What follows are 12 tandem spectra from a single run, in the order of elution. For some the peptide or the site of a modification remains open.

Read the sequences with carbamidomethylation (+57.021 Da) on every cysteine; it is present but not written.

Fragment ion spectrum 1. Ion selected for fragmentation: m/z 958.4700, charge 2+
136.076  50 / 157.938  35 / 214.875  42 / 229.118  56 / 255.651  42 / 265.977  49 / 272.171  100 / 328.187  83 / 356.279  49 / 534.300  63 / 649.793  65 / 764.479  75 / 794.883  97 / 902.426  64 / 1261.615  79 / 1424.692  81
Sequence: IDVYYNEANNGKYVPR as its M+1 isotope
Certainty: 0.90
Assignments: 136.08: imm. Y, 229.12: b2, 272.17: y2, 328.19: b3, 534.30: y4, 1261.62: y11, 1424.69: y12

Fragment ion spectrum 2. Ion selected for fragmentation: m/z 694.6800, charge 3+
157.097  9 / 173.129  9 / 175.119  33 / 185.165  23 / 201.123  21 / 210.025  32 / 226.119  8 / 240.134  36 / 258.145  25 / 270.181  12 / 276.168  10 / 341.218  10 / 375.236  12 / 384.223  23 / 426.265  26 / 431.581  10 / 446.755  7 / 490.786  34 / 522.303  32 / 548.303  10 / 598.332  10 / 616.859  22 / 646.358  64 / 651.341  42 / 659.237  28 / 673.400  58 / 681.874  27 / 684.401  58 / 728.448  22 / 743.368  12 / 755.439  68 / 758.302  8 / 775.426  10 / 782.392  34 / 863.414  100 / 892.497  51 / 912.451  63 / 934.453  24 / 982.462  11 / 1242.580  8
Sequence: GSIVGSRLDVDEAMEFVTR as its M+1 isotope
Certainty: 0.90
Assignments: 175.12: y1, 240.13: b3-H2O, 258.15: b3, 270.18: int IVG, 276.17: y2, 375.24: y3, 522.30: y4, 651.34: y5, 782.39: y6, 912.45: y16++, 982.46: y8

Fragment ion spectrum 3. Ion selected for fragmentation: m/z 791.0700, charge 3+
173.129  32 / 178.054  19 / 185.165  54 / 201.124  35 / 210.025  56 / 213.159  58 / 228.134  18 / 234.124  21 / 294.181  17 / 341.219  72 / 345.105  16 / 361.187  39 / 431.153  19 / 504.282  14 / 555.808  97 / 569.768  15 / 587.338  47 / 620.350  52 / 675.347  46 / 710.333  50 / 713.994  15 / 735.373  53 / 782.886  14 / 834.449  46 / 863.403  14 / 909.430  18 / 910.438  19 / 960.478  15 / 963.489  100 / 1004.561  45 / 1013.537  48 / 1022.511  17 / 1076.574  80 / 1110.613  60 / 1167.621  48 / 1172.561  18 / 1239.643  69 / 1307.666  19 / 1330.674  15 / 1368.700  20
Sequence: NFVFSSSATVYGPPSELPITEK as its M+1 isotope
Certainty: 0.90
Assignments: 234.12: a2, 361.19: b3, 555.81: y10++, 587.34: y5, 1013.54: y9, 1022.51: b10-H2O, 1110.61: y10, 1167.62: y11, 1330.67: y12

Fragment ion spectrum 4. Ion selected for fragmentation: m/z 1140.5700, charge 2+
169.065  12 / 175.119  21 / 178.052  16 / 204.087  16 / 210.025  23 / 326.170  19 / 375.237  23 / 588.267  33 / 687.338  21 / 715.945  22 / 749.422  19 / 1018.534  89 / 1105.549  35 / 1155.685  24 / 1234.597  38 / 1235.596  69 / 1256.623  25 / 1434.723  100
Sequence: ASPEVFDVTVESPGDQFVSLR as its M+1 isotope
Certainty: 0.90
Assignments: 175.12: y1, 326.17: int PEV, 375.24: y3, 588.27: int PEVFD, 687.34: int PEVFDV, 749.42: y6, 1018.53: y9, 1105.55: y10, 1234.60: y11, 1235.60: y11 M+1, 1434.72: y13

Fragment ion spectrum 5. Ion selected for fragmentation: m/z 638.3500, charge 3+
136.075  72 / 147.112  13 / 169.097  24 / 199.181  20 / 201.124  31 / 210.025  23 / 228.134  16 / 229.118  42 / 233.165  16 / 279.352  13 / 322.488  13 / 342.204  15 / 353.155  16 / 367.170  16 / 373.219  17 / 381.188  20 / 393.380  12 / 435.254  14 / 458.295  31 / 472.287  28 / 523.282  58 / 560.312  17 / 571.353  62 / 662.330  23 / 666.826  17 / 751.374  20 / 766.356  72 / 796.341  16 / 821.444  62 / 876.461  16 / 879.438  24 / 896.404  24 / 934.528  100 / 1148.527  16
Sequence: HSAMPLELVSYIVVPTR as its M+1 isotope
Certainty: 0.90
Assignments: 136.08: imm. Y, 228.13: y4-NH3++, 342.20: int ELV, 373.22: y3, 472.29: y4, 571.35: y5, 766.36: b7, 879.44: b8, 934.53: y8

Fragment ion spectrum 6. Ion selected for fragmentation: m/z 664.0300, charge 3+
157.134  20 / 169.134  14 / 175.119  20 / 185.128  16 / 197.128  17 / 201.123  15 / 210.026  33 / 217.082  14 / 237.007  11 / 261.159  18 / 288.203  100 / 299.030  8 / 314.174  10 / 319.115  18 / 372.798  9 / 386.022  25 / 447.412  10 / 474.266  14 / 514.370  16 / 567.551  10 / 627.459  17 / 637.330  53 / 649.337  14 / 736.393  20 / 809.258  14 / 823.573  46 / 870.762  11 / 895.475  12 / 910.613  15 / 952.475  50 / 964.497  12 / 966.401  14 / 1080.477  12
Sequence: KMAEFDEDLSPVLLIIR as its M+1 isotope
Certainty: 0.90
Assignments: 175.12: y1, 288.20: y2, 514.37: y4, 627.46: y5, 823.57: y7, 910.61: y8, 966.40: b8

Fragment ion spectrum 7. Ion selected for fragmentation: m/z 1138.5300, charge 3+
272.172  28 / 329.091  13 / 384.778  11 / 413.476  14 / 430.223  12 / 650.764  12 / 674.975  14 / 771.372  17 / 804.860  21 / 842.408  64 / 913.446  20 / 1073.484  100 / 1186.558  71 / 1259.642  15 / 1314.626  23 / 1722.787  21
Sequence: VYGDAFHCFINVNAIETFQICAAENQQPR as its M+1 isotope
Certainty: 0.60
Runners-up: VYGDAFHCFINVN(+0.98)AIETFQICAAENQQPR [0.15]; VYGDAFHCFIN(+0.98)VNAIETFQICAAENQQPR [0.15]
The extra dalton could be deamidation or an isotope peak.
Assignments (first sequence): 272.17: y2, 771.37: y6, 804.86: b14++, 842.41: y7, 913.45: y8, 1073.48: y9, 1186.56: y10, 1314.63: y11

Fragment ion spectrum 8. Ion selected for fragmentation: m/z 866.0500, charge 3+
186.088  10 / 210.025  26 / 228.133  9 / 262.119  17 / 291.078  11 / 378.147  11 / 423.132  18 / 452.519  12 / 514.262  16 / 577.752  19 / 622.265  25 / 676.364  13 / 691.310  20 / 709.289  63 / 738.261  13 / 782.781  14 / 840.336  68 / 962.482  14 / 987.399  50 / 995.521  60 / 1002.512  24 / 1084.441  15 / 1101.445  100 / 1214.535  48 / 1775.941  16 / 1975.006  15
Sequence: FCDFNALSQANILNFMSTCGER as its M+1 isotope
Certainty: 0.75
Runners-up: FCDFNALSQAN(+0.98)ILNFMSTCGER [0.05]
The extra dalton could be deamidation or an isotope peak.
Assignments (first sequence): 186.09: int NA, 228.13: int NI, 262.12: int FN, 423.13: b3, 622.27: y5, 709.29: y6, 738.26: b6-NH3, 840.34: y7, 987.40: y8, 1101.45: y9, 1214.54: y10

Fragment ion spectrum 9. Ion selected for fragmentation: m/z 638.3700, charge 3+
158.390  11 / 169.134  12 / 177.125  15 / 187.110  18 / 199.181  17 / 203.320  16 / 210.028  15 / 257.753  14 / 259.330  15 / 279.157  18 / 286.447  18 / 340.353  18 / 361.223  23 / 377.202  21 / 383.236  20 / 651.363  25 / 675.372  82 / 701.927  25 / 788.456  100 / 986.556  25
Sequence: VHFALTLQTLLNAITEK as its M+1 isotope
Certainty: 0.60
Assignments: 377.20: y3, 651.36: b6-H2O, 675.37: y6, 788.46: y7

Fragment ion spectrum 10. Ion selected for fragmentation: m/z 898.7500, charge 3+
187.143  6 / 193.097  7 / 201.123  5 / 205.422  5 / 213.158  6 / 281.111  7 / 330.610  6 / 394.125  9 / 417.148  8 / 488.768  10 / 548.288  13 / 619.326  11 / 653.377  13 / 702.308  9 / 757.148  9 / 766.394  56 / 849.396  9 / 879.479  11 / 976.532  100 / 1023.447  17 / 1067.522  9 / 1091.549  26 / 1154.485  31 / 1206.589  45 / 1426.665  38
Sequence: KDWSANFSSMLGYDDPLFAELMR as its M+1 isotope
Certainty: 0.99
Assignments: 394.13: int YDD, 488.77: y8++, 548.29: y4, 619.33: y5, 702.31: b6, 766.39: y6, 849.40: b7, 879.48: y7, 976.53: y8, 1023.45: b9, 1091.55: y9, 1154.49: b10, 1206.59: y10, 1426.67: y12

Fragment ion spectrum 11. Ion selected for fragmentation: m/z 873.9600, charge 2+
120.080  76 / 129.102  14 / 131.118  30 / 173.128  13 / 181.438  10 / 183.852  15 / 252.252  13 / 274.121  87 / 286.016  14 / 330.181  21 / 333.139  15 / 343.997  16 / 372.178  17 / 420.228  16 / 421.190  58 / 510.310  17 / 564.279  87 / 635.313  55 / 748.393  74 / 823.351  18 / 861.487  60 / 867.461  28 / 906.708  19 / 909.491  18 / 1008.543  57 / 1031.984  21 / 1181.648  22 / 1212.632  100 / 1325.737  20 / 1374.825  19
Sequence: ICFLGFFLLAPEYR as its M+1 isotope
Certainty: 0.99
Assignments: 120.08: imm. F, 274.12: b2, 421.19: b3, 564.28: y4, 635.31: y5, 748.39: y6, 861.49: y7, 1008.54: y8, 1212.63: y10, 1325.74: y11

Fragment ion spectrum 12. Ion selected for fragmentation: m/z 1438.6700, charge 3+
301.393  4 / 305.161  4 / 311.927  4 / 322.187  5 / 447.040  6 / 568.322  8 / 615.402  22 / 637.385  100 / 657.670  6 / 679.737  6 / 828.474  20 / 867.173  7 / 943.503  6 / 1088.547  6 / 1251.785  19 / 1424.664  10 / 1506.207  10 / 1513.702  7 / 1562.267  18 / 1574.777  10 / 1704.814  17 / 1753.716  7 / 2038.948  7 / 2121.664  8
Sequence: TTDSDGNNTGLDLYTVDQVEHSN(+0.98)YVEQNFLDFIFVFR
Certainty: 0.25
Runners-up: TTDSDGNNTGLDLYTVDQ(+0.98)VEHSNYVEQNFLDFIFVFR [0.15]; TTDSDGNNTGLDLYTVDQVEHSNYVEQN(+0.98)FLDFIFVFR [0.05]; TTDSDGNNTGLDLYTVDQVEHSNYVEQ(+0.98)NFLDFIFVFR [0.05]
Localization is not certain.
Assignments (first sequence): 305.16: y2-NH3, 322.19: y2, 568.32: y4, 828.47: y6, 943.50: y7, 1088.55: y17++, 1562.27: y25++, 1574.78: y12, 1704.81: y28++

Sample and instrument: Organism of origin: Caenorhabditis elegans. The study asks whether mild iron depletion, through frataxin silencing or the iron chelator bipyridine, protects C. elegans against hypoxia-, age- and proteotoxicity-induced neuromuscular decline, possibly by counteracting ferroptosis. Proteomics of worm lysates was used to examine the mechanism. Conditions of this sample: material: whole worms; extract: tryptic digest of worm lysate. Proteins were subjected to digestion with trypsin. MS instrument: Q Exactive.